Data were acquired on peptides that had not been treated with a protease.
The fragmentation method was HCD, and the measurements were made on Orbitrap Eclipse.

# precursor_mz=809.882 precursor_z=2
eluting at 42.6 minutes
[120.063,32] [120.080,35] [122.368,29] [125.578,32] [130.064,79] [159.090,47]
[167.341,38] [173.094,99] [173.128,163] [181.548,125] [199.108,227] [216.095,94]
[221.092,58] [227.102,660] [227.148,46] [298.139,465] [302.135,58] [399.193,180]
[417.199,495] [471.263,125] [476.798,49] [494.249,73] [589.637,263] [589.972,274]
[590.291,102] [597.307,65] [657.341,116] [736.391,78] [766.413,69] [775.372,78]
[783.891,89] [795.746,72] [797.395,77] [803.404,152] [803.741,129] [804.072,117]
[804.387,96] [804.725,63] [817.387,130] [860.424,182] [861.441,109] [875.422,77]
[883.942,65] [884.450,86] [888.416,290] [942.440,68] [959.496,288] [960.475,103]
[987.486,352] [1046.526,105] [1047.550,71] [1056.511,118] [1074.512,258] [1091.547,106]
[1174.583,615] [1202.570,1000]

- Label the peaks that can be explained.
  imm. W (159.090), y2-H2O (173.094), int. PEA (298.139), y3-H2O (302.135), y4-H2O (399.193), y4 (417.199), b4 (471.263), b8++ (494.249), b5 (657.341), b6 (817.387), a7 (860.424), b7 (888.416), a8 (959.496), b8 (987.486), a9 (1046.526), b9-H2O (1056.511), b9 (1074.512), a10 (1174.583), b10 (1202.570)

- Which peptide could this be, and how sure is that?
  RSVQWC(cam)AVSQPEAT - 99%

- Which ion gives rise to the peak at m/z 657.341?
  Peak m/z 657.341 -> b5: the first 5 residues (RSVQW), charge 1+.

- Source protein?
  Lactotransferrin (LTF, P02788), residues 23 to 36.